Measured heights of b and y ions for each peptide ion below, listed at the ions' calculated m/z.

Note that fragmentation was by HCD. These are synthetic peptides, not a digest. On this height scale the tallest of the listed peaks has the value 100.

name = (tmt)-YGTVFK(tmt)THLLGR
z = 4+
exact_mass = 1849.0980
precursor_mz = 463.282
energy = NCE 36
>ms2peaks
175.119 = 26 y1
232.140 = 16 y2
298.187 = 19 y5^2
345.224 = 68 y3
348.711 = 5 y6^2
393.234 = 12 b1
400.919 = 5 y8^3
450.255 = 24 b2
458.309 = 100 y4
464.940 = 3 b8^3
486.631 = 2 y11^3
502.634 = 2 b9^3
527.340 = 27 y7^2
551.303 = 81 b3
559.336 = 4 b11^3
577.852 = 74 b6^2
595.367 = 32 y5
600.874 = 36 y8^2
628.376 = 60 b7^2
650.371 = 52 b4
696.415 = 21 y6
696.906 = 9 b8^2
700.932 = 1 y10^2
729.443 = 13 y11^2
797.440 = 7 b5

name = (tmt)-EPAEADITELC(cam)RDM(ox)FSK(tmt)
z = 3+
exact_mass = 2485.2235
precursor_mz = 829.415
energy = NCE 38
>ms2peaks
359.213 = 100 b1
376.276 = 15 y1
456.266 = 4 b2
463.308 = 14 y2
514.773 = 1 y6^2
527.303 = 6 b3
610.376 = 10 y3
651.331 = 5 y8^2
656.345 = 13 b4
727.382 = 6 b5
757.412 = 3 y4
822.918 = 8 y11^2
842.409 = 35 b6
865.417 = 8 b13^2
872.439 = 2 y5
880.431 = 1 y12^2
915.950 = 3 y13^2
955.493 = 4 b7
980.471 = 1 y14^2
1056.541 = 3 b8
1064.516 = 8 y16^2
1185.584 = 6 b9
1298.668 = 2 b10

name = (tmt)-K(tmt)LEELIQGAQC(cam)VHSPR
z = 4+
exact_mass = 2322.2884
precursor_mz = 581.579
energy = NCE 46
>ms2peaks
175.119 = 16 y1
248.635 = 6 y4^2
272.172 = 13 y2
294.218 = 3 b1^2
350.760 = 4 b2^2
359.204 = 18 y3
415.281 = 26 b3^2
418.212 = 2 y11^3
479.802 = 100 b4^2
496.263 = 22 y4
536.344 = 78 b5^2
587.428 = 4 b1
592.886 = 25 b6^2
595.331 = 9 y5
656.916 = 13 b7^2
685.426 = 12 b8^2
700.512 = 1 b2
720.945 = 2 b9^2
755.362 = 10 y6
829.555 = 3 b3
883.420 = 4 y7
954.457 = 1 y8
958.597 = 10 b4
1011.479 = 4 y9
1071.681 = 7 b5
1139.537 = 2 y10
1184.766 = 2 b6

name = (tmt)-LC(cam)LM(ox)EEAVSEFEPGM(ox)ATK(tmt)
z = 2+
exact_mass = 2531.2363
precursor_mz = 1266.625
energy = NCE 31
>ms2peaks
343.254 = 18 b1
376.276 = 30 y1
477.323 = 21 y2
503.285 = 22 b2
548.361 = 22 y3
616.369 = 24 b3
695.396 = 3 y4
752.417 = 3 y5
763.404 = 10 b4
849.470 = 100 y6
892.447 = 15 b5
978.513 = 16 y7
1021.490 = 25 b6
1092.527 = 31 b7
1125.581 = 20 y8
1191.595 = 66 b8
1254.624 = 10 y9
1278.627 = 16 b9
1341.656 = 36 y10
1407.670 = 16 b10
1440.724 = 9 y11
1511.761 = 9 y12
1554.738 = 13 b11
1640.804 = 5 y13
1683.781 = 38 b12

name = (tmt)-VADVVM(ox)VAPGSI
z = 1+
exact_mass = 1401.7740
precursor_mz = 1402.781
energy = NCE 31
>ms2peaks
329.239 = 18 b1
373.208 = 24 y4
400.276 = 17 b2
444.245 = 8 y5
515.303 = 87 b3
614.371 = 75 b4
713.440 = 100 b5
860.475 = 88 b6
959.543 = 71 b7
1030.580 = 96 b8
1271.687 = 2 b11

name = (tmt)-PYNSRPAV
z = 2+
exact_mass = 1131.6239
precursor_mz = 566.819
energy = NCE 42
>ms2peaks
118.086 = 7 y1
189.123 = 14 y2
286.176 = 99 y3
424.235 = 87 b5^2
442.277 = 15 y4
472.761 = 10 b6^2
490.286 = 84 b2
508.280 = 13 b7^2
529.309 = 25 y5
604.329 = 100 b3
643.352 = 21 y6
691.361 = 62 b4
806.416 = 35 y7

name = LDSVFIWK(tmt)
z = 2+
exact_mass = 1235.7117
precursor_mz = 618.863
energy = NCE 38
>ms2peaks
229.118 = 22 b2
316.150 = 21 b3
376.276 = 51 y1
415.219 = 3 b4
562.355 = 100 y2
675.439 = 35 y3
822.508 = 36 y4
921.576 = 1 y5
1008.608 = 2 y6

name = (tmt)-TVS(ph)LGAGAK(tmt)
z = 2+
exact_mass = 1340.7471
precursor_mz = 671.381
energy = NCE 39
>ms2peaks
331.218 = 92 b1
376.276 = 59 y1
430.286 = 38 b2
447.313 = 20 y2
504.334 = 49 y3
575.371 = 22 y4
632.393 = 100 y5
745.477 = 21 y6

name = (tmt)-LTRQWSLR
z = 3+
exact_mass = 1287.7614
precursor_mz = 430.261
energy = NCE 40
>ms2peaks
175.119 = 100 y1
288.203 = 9 y2
300.705 = 10 b3^2
343.254 = 23 b1
364.734 = 5 b4^2
375.235 = 28 y3
423.241 = 1 y6^2
444.302 = 12 b2
457.774 = 2 b5^2
473.764 = 5 y7^2
501.290 = 7 b6^2
561.314 = 20 y4
600.403 = 6 b3
689.373 = 12 y5